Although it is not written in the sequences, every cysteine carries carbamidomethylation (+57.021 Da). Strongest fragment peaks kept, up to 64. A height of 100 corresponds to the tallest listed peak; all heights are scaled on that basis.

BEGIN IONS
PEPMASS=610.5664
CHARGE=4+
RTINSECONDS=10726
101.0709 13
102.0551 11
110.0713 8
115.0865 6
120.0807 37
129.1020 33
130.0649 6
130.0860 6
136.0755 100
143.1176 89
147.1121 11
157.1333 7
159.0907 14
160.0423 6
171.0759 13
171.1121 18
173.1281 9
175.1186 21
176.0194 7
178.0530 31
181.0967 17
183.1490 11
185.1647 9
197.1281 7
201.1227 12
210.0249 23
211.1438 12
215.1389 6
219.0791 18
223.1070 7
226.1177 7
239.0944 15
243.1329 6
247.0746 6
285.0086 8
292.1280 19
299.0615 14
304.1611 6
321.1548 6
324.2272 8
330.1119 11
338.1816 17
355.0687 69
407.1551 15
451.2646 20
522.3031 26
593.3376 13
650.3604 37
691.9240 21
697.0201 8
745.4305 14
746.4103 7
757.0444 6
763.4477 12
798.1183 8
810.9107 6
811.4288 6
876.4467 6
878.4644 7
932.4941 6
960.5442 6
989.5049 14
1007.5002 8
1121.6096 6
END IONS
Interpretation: GLYQDLEDKEKLEDLGAALYR [near certain, 99%]
Monoisotopic mass: 2438.2329 Da; Mass error: +1.5 ppm; Intensity explained: 43%; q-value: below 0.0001; Source protein: Inactive ADP-ribosyltransferase ARH2 (ADPRHL1, Q8NDY3); Protein positions: 328-348; Species: Homo sapiens; Observed mass: 2438.236 Da; Residues whose order the peaks leave open: G1-L2, Y3-Q4, D5-L12
Peak identities:
175.1186,y1
338.1816,y2
451.2646,y3
522.3031,y4
593.3376,y5
650.3604,y6
763.4477,y7
878.4644,y8
1007.5002,y9
989.5049,y17^2
757.0444,y19^3
171.1121,b2
321.1548,y2-NH3
746.4103,y7-NH3
143.1176,a2
407.1551,internal YQD
101.0709,Imm-Q
102.0551,Imm-E
136.0755,Imm-Y

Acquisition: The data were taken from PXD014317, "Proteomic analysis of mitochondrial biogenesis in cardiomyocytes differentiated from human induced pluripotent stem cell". The study covers Homo sapiens and Mus musculus. Sample details: material: iPSC-derived cardiomyocytes; time: day 105 of differentiation; extract: mitochondria-enriched protein extract. Peptides were generated by digestion with trypsin. What were the spectra measured on? Q Exactive.